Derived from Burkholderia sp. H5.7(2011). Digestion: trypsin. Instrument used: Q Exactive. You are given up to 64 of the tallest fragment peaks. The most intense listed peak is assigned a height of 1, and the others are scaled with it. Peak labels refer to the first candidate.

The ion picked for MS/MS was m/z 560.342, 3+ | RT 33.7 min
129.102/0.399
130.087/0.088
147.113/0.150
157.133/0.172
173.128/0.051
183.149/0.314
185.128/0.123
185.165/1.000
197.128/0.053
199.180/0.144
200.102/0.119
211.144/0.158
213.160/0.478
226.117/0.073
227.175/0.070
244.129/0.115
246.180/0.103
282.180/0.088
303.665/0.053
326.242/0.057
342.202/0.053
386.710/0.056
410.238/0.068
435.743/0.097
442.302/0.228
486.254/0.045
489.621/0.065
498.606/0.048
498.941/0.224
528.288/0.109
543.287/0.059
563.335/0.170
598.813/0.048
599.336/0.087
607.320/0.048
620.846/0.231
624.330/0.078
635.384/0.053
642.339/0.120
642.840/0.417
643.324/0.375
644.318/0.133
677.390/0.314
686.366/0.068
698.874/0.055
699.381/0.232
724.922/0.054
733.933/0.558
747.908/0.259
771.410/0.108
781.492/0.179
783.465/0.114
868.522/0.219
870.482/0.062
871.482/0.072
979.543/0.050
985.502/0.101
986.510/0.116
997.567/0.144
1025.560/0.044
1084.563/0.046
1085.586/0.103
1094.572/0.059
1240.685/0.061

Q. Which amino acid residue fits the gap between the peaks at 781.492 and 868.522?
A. Observed 87.030, residue mass 87.032, matched to serine (S).

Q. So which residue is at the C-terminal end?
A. Lysine, i.e. K.

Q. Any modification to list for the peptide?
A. No, none to report.

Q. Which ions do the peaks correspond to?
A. y1 +K = 147.113, y2 +V = 246.180, y3^2 +V = 173.128, y4 +P = 442.302, y7 +PNK = 781.492, y8 +S = 868.522, y9 +E = 997.567, y10^2 +K = 563.335, y11 +D = 1240.685, y11^2 = 620.846, y12^2 +L = 677.390, y13^2 +I = 733.933, y13^3 = 489.621, y14^2 +V = 783.465, b2 +LV = 213.160, b3 +I = 326.242, y1-18 = 129.102, y1-17 = 130.087, y13-18^2 = 724.922, a2 = 185.165, PV internal = 197.128, IL-28 internal = 199.180, IL internal = 227.175, DK internal = 244.129, ILD internal = 342.202, LDKE internal = 486.254, PNKPVV internal = 635.384

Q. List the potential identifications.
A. LVILDKESPNKPVVK
ID confidence: high, 99%